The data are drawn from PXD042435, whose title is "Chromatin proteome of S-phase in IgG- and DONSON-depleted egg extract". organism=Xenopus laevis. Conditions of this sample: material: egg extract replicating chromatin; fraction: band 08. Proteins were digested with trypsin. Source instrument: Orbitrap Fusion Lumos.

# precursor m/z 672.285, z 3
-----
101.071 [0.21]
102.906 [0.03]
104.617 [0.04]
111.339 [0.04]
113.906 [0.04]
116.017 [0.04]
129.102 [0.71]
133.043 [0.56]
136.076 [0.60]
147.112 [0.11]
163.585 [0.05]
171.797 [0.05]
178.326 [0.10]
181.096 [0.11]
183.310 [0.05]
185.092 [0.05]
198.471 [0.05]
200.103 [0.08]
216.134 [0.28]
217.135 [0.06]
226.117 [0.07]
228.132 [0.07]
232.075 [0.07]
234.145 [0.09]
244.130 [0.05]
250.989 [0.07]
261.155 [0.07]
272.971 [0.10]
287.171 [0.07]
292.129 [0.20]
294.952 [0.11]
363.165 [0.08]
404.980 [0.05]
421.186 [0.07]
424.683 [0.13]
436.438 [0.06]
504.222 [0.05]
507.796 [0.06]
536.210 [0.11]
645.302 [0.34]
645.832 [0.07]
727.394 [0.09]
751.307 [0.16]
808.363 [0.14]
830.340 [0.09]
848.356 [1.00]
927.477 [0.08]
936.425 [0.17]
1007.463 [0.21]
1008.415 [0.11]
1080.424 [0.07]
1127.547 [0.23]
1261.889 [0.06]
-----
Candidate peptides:
* KENC(+57.02)LYQAC(+57.02)PSQDC(+57.02)NK | confident
Modifications: carbamidomethylation on C4, carbamidomethylation on C9 and carbamidomethylation on C14
Calculated monoisotopic mass: 2013.8343 Da
Intensity explained: 68%
Backbone bonds with an ion: 10 of 15
Precursor neutral mass: 2013.833 Da
Stretches of unproven order: K1-L5, S11-Q12
Peak assignments:
| m/z | ion |
|---|---|
| 101.07 | imm. Q |
| 129.10 | y(1)-H2O |
| 133.04 | imm. C(cam) |
| 136.08 | imm. Y |
| 147.11 | y(1) |
| 185.09 | PS internal |
| 200.10 | QA internal |
| 232.08 | AC(+57.02) internal |
| 244.13 | y(2)-NH3 |
| 261.16 | y(2) |
| 292.13 | YQ internal |
| 363.17 | YQA internal |
| 421.19 | y(3) |
| 424.68 | y(7)(2+) |
| 536.21 | y(4) |
| 645.30 | b(5) |
| 751.31 | y(6) |
| 808.36 | b(6) |
| 830.34 | y(7)-H2O |
| 848.36 | y(7) |
| 936.43 | b(7) |
| 1007.46 | b(8) |